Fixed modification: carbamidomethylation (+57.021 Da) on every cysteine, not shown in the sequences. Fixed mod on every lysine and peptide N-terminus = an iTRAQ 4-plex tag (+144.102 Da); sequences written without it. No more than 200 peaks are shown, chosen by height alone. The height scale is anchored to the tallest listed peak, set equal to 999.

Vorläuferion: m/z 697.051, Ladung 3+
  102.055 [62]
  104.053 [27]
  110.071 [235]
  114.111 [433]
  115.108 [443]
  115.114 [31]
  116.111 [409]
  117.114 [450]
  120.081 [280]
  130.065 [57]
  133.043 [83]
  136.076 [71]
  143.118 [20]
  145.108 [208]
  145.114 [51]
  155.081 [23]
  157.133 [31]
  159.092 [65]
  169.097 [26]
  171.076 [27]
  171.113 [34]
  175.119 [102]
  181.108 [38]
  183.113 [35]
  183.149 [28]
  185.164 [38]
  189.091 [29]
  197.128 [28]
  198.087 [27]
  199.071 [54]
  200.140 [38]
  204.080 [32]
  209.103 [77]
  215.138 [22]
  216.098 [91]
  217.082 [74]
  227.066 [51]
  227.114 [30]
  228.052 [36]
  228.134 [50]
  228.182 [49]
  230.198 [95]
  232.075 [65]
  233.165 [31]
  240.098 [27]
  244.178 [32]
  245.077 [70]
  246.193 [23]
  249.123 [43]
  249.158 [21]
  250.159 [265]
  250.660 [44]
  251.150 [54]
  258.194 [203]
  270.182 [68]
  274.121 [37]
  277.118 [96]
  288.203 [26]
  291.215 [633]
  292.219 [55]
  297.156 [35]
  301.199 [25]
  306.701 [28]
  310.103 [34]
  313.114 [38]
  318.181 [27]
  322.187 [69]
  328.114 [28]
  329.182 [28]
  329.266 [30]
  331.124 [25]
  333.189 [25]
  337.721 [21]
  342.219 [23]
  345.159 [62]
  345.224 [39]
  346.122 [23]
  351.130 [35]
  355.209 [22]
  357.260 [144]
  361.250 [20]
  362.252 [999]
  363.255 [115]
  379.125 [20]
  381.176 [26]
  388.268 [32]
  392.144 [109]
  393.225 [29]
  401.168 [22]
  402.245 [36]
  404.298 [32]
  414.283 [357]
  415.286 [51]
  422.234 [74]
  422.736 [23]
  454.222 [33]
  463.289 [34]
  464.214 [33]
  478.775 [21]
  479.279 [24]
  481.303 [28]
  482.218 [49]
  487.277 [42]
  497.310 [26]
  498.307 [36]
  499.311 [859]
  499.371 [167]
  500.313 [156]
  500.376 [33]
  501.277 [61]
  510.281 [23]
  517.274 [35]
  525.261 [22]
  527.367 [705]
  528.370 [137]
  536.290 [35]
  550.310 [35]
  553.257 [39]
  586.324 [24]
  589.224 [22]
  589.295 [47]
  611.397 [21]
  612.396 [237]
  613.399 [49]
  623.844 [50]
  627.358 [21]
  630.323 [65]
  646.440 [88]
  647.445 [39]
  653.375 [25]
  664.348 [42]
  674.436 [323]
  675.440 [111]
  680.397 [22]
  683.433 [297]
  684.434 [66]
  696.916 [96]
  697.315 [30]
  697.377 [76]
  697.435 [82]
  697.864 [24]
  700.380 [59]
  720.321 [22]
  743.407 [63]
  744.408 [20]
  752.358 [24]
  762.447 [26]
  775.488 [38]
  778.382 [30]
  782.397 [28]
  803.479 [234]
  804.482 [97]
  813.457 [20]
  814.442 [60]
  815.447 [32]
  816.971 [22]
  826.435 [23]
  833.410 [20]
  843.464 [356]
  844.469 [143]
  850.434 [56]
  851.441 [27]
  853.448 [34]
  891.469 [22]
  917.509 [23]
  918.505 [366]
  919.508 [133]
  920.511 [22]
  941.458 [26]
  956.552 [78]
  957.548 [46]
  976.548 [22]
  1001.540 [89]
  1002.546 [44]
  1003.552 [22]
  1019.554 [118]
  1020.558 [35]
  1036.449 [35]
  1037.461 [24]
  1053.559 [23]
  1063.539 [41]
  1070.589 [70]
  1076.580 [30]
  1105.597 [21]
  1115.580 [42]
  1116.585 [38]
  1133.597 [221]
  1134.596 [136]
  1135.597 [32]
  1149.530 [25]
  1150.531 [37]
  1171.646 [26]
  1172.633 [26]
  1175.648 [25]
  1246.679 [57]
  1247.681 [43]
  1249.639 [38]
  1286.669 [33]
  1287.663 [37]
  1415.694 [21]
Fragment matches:
  102.06 imm E
  110.07 imm H
  114.11 tag reporter
  115.11 tag reporter
  115.11 tag reporter
  116.11 tag reporter
  117.11 tag reporter
  120.08 imm F
  133.04 imm C(cam)
  143.12 GL-CO internal
  145.11 cleaved tag
  171.11 GL internal
  181.11 HA-CO internal
  198.09 TN-H2O internal
  199.07 DT-H2O internal
  200.14 NL-CO internal
  204.08 CA-CO internal
  209.10 HA internal
  216.10 TN internal
  217.08 DT internal
  227.07 ED-H2O internal
  228.13 NL internal
  230.20 a1
  232.08 CA internal
  245.08 ED internal
  249.12 FE-CO internal
  250.16 y3++
  250.66 y3++ M+1
  251.15 IH internal
  258.19 b1
  270.18 VGL internal
  274.12 LC internal
  277.12 FE internal
  291.22 y1
  292.22 y1 M+1
  306.70 y4++
  313.11 DTN-H2O internal
  318.18 GLF internal
  322.19 AIH internal
  328.11 EDT-H2O internal
  329.18 TNL internal
  329.27 a2
  331.12 DTN internal
  342.22 y5++
  345.16 LCA internal
  345.22 y2-NH3
  346.12 EDT internal
  357.26 b2
  362.25 y2
  363.26 y2 M+1
  392.14 FED internal
  393.23 AIHA internal
  414.28 b3
  415.29 b3 M+1
  422.23 y6++
  422.74 y6++ M+1
  478.78 y7++
  479.28 y7++ M+1
  481.30 y3-H2O
  482.22 CAIH internal
  499.31 y3
  499.37 a4
  500.31 y3 M+1
  500.38 a4 M+1
  527.37 b4
  528.37 b4 M+1
  586.32 y9++
  612.40 y4
  613.40 y4 M+1
  646.44 a5
  647.45 a5 M+1
  674.44 b5
  675.44 b5 M+1
  683.43 y5
  684.43 y5 M+1
  775.49 a6
  803.48 b6
  804.48 b6 M+1
  826.44 y6-NH3
  843.46 y6
  844.47 y6 M+1
  918.51 b7
  919.51 b7 M+1
  920.51 b7 M+2
  956.55 y7
  957.55 y7 M+1
  1001.54 b8-H2O
  1002.55 b8-H2O M+1
  1003.55 b8-H2O M+2
  1019.55 b8
  1020.56 b8 M+1
  1053.56 y8-NH3
  1070.59 y8
  1105.60 a9
  1115.58 b9-H2O
  1116.59 b9-H2O M+1
  1133.60 b9
  1134.60 b9 M+1
  1135.60 b9 M+2
  1171.65 y9
  1246.68 b10
  1247.68 b10 M+1
  1286.67 y10
  1287.66 y10 M+1
Call: LVGLFEDTNLCAIHAK
Reliability: 99%
PTMs: only the fixed ones | Formula: C88[13C]6H153N23[15N]2O26S | Bonds covered: 15 of 15 | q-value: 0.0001 | Order not shown by the fragments: none

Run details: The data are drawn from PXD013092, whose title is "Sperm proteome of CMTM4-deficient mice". Species of origin: Mus musculus. Sample conditions: material: sperm; itraq mix: Cmtm4 knockout and wild type. The sample was digested using trypsin. The measurements were made on Q Exactive.